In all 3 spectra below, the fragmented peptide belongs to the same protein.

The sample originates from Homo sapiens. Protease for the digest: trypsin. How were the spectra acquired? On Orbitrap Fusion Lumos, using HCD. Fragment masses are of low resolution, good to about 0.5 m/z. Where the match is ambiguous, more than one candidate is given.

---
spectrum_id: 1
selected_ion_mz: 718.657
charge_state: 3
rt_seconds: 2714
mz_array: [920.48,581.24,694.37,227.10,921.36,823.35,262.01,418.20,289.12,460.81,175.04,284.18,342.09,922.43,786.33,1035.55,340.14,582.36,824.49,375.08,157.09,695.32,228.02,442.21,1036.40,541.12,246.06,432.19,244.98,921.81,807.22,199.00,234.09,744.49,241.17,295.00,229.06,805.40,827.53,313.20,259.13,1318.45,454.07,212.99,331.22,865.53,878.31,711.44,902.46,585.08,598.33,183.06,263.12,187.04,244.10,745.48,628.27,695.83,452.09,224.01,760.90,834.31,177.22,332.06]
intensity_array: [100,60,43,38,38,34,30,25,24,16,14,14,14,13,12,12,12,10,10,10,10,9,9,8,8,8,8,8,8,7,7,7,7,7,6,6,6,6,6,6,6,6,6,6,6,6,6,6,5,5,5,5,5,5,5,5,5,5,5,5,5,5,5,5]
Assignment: TC[Carbamidomethyl]IGPSQGNGFDPELYEGGR
Conf.: 0.99
Next best: nothing close
Peak annotations: 157.09 -> y1-H2O, 175.04 -> y1, 234.09 -> a2, 244.10 -> b2-H2O, 262.01 -> b2, 289.12 -> y3, 375.08 -> b3, 418.20 -> y4, 432.19 -> b4, 460.81 -> y8^2, 581.24 -> y5, 582.36 -> y5 iso1, 598.33 -> b6-H2O, 694.37 -> y6, 695.32 -> y6 iso1, 760.90 -> y14-H2O^2, 805.40 -> y7-H2O, 823.35 -> y7, 824.49 -> y7 iso1, 902.46 -> y8-H2O, 920.48 -> y8, 921.36 -> y8 iso1, 1035.55 -> y9, 1036.40 -> y9 iso1

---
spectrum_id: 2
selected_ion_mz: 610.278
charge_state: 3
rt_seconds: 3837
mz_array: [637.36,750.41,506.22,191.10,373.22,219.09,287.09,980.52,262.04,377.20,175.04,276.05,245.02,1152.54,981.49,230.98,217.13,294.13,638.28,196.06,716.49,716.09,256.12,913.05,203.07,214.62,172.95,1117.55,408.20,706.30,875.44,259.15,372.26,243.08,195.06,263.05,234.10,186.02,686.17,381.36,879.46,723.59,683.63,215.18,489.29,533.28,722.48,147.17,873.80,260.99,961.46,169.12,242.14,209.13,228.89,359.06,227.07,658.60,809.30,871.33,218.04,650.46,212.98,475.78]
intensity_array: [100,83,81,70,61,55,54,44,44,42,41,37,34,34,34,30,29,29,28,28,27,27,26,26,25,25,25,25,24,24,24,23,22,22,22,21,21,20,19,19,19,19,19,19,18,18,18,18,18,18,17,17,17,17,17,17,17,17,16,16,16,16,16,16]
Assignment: GSC[Carbamidomethyl]PFQTATELMETTR
Conf.: 0.99
Next best: nothing close
Peak annotations: 175.04 -> y1, 259.15 -> y2-NH3, 276.05 -> y2, 287.09 -> b3-H2O, 377.20 -> y3, 475.78 -> b9^2, 489.29 -> y4-NH3, 506.22 -> y4, 637.36 -> y5, 638.28 -> y5 iso1, 750.41 -> y6, 879.46 -> y7, 980.52 -> y8, 981.49 -> y8 iso1, 1152.54 -> y10

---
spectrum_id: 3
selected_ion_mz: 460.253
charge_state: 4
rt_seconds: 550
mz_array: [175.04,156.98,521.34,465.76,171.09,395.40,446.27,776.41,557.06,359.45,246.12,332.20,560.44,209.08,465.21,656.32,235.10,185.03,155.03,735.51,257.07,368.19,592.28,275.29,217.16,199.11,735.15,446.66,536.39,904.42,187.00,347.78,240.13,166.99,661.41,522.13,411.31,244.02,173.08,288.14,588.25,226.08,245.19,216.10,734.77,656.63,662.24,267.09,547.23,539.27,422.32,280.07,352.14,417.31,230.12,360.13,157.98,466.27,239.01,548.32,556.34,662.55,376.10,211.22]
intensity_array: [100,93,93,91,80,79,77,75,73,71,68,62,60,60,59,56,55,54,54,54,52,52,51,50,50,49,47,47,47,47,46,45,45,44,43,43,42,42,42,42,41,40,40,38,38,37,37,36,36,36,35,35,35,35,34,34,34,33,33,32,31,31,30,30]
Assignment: QQLLATAAHKDSQSIAR
Conf.: 0.99
Next best: nothing close
Peak annotations: 175.04 -> y1, 246.12 -> y2, 257.07 -> b2, 446.27 -> y4, 521.34 -> y9^2, 557.06 -> y10^2, 592.28 -> y11^2, 661.41 -> y6, 735.15 -> y14^2, 776.41 -> y7, 904.42 -> y8

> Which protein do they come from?
ATP-dependent DNA helicase Q5 (RECQL5, O94762).

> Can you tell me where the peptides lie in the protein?
TCIGPSQGNGFDPELYEGGR (456-475), GSCPFQTATELMETTR (662-677), QQLLATAAHKDSQSIAR (750-766).

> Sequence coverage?
Of the 991 residues in the protein, the peptides cover 53, or 5%.